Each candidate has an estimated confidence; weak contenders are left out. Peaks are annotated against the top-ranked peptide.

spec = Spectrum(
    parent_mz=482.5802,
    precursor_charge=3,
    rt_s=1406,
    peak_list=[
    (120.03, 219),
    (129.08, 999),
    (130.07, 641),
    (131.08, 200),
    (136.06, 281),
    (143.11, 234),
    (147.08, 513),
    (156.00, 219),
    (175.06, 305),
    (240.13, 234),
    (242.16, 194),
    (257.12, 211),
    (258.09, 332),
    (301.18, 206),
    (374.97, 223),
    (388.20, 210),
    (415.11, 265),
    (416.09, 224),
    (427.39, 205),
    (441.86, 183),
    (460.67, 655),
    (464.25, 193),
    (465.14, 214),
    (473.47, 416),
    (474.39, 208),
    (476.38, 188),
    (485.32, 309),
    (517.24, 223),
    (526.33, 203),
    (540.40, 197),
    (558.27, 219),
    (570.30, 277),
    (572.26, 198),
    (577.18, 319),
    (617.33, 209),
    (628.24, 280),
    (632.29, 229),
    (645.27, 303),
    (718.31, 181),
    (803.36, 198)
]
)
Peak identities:
129.08 → y1-H2O
147.08 → y1
257.12 → y2-H2O
301.18 → b2
388.20 → y3
415.11 → b3
465.14 → b8++
517.24 → y4
577.18 → b10-H2O++
628.24 → y5-NH3
645.27 → y5
803.36 → y7
Top hit: [Carbamidomethyl]-KDNLDSAQEIQK - 0.45; KD[Carbamidomethyl]NLDSAQEIQK - 0.25; another sequence or form - 0.30
These differ only in where the modification sits.

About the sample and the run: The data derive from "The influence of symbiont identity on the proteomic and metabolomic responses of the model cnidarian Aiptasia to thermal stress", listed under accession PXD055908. The biological source of the sample is Exaiptasia diaphana. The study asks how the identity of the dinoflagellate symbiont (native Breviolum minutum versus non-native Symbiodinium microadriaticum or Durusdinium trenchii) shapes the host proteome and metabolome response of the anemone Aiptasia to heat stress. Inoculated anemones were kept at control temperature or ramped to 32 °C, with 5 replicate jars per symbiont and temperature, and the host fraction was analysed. Conditions of this sample: material: host tissue fraction (symbionts removed). Peptides were generated by digestion with trypsin. Which instrument and fragmentation? Orbitrap Fusion Lumos and HCD. The fragment scans are low resolution (about ±0.5 m/z).